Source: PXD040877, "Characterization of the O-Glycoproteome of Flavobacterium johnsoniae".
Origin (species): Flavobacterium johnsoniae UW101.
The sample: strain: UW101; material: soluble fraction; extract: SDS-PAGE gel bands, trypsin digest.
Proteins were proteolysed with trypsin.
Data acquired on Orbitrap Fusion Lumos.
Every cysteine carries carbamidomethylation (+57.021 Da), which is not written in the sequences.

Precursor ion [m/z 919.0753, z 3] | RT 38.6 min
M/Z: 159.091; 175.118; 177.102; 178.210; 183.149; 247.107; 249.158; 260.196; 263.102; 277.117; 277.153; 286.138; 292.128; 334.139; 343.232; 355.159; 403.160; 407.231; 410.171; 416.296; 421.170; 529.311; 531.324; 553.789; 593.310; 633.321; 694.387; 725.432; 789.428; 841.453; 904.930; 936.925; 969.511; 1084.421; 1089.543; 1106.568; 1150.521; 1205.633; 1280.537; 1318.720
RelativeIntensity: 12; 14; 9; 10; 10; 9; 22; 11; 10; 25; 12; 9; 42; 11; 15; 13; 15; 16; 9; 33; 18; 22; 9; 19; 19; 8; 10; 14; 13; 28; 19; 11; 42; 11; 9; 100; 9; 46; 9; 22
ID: SGFEYLDAPLGCTGHNSCPVWM[Oxidation]LK
Confidence in the match: very likely, 90%
Monoisotopic mass: 2754.2240 Da; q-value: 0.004; Organism: Flavobacterium johnsoniae; Precursor neutral mass: 2754.204 Da; Order not shown by the fragments: S1-F3, Y5-A8, P9-C18, P19-V20, L23-K24
Ions assigned: 159.091 W immonium; 260.196 y2; 292.128 b3; 334.139 internal GFE; 343.232 y3-CH4SO; 403.160 b4-H2O; 407.231 y3; 421.170 b4; 529.311 y4-CH4SO; 593.310 y4; 725.432 y6-CH4SO; 789.428 y6; 904.930 y16-CH4SO 2+; 936.925 y16 2+
Looks chimeric with: ADVSFLVHQFYDKIR (2+), giving 175.118 y1; 286.138 b3; 416.296 y3; 531.324 y4; 633.321 b6; 694.387 y5; 841.453 y6; 969.511 y7; 1106.568 y8; 1205.633 y9; 1318.720 y10